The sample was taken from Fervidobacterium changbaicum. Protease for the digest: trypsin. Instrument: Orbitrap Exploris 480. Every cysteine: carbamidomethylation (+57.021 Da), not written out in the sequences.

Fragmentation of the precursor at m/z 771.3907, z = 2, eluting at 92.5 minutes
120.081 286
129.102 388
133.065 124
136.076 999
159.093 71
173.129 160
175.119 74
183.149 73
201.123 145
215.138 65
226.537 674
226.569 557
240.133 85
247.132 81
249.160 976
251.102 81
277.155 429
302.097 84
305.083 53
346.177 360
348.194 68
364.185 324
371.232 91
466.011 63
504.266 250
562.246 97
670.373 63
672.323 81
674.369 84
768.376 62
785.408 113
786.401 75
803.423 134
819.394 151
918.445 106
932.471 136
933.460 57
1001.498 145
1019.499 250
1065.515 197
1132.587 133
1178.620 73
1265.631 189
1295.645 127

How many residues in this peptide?
Peptide length = 13 residues.

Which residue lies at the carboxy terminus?
It is aspartate (D).

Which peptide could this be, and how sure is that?
LYSLFDEGLKEID - 99%

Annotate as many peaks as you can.
120.081 -> Imm-F, 136.076 -> Imm-Y, 173.129 -> internal SL-CO, 201.123 -> internal SL, 247.132 -> y2, 249.160 -> a2, 251.102 -> internal YS, 277.155 -> b2, 302.097 -> internal DEG, 346.177 -> b3-H2O, 348.194 -> internal SLF, 364.185 -> b3, 371.232 -> internal LKE, 504.266 -> y4, 674.369 -> y6, 785.408 -> y7-H2O, 786.401 -> y7-NH3, 803.423 -> y7, 918.445 -> y8, 1065.515 -> y9, 1265.631 -> y11, 1295.645 -> b11

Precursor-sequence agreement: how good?
The deviation from the calculated m/z of 771.3903 is +0.5 ppm.

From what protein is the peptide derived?
SLH domain-containing protein (CBS1_02230, A0ABX5QR12), residues 73 to 85.